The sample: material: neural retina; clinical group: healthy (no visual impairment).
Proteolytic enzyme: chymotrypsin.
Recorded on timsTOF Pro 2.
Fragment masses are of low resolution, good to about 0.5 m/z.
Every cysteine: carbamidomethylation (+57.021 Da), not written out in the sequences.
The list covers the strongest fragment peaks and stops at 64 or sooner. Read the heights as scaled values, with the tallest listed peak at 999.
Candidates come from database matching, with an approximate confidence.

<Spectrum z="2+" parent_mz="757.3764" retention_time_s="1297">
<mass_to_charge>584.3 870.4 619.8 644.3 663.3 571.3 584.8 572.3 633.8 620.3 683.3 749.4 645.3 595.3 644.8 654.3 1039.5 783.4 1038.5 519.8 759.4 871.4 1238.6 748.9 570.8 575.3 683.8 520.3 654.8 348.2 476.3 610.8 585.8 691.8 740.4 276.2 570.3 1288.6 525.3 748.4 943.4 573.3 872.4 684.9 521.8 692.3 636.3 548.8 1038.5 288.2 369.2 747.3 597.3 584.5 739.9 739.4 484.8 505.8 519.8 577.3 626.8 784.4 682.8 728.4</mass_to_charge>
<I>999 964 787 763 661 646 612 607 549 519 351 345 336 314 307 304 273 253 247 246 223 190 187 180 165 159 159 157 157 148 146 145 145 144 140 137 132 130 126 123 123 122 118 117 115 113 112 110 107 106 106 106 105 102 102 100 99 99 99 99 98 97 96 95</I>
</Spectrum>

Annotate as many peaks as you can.
y3 at 276.2; y5 at 476.3; y7 at 644.3; y10 at 943.4; b5 at 571.3; b7 at 783.4; b8 at 870.4; b10 at 1038.5; b10^2 at 519.8; b11^2 at 584.3; b12 at 1238.6; b12^2 at 619.8; b13^2 at 663.3; b14^2 or y14-H2O^2 at 691.8; precursor-H2O^2 at 748.4; b7 M+1 at 784.4; b8 M+1 at 871.4

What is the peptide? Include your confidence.
IRSVDPDSPAEASGL
Confidence: 0.99
Other contenders: -